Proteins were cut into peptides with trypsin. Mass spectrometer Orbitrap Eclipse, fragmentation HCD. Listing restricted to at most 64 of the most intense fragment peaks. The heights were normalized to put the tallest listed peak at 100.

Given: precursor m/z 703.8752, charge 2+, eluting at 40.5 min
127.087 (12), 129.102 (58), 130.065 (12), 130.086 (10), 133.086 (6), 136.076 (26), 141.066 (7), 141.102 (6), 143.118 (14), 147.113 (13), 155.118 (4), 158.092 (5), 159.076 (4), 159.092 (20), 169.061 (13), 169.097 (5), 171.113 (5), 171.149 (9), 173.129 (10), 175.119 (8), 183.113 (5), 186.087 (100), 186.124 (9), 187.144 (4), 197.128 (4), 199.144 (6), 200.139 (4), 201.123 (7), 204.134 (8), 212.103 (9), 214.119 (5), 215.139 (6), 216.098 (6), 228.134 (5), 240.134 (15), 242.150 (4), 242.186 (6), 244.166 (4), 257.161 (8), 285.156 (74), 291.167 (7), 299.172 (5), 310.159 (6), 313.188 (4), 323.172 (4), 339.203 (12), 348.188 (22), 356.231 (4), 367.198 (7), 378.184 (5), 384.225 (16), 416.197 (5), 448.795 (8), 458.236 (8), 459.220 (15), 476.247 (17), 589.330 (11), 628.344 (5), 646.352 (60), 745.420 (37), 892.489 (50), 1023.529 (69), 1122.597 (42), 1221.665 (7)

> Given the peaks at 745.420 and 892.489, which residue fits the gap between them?
With a residue mass of 147.068, phenylalanine (F) matches the gap of 147.069.

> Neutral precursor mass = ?
With 1.00728 as the proton mass, (m/z − 1.00728) × 2 = 1405.736 Da.

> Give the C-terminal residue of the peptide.
That is lysine (K).

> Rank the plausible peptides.
ANVVMFVGLQGSGK, 0.99

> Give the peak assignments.
129.102 (y1-18), 130.086 (y1-17), 143.118 (internal GL-28), 147.113 (y1), 158.092 (a2), 169.061 (b2-17), 171.113 (internal GL), 171.149 (internal VV-28), 186.087 (b2), 186.124 (y2-18), 199.144 (internal VV), 204.134 (y2), 214.119 (internal NV), 242.150 (internal LQ), 257.161 (a3), 285.156 (b3), 291.167 (y3), 299.172 (internal GLQ), 313.188 (internal NVV), 348.188 (y4), 356.231 (a4), 367.198 (b4-17), 378.184 (internal VMF), 384.225 (b4), 458.236 (y5-18), 459.220 (y5-17), 476.247 (y5), 589.330 (y6), 628.344 (y7-18), 646.352 (y7), 745.420 (y8), 892.489 (y9), 1023.529 (y10), 1122.597 (y11), 1221.665 (y12)

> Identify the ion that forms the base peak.
It is b2 at m/z 186.087: the first 2 residues (AN), charge 1+.

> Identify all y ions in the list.
y1, y2, y3, y4, y5, y6, y7, y8, y9, y10, y11 and y12.

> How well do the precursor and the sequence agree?
The theoretical value, m/z 703.8767, yields a relative error of -2.1 ppm.

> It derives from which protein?
Signal recognition particle 54 kDa protein (Srp54k, Q8T3P8), residues 101 to 114.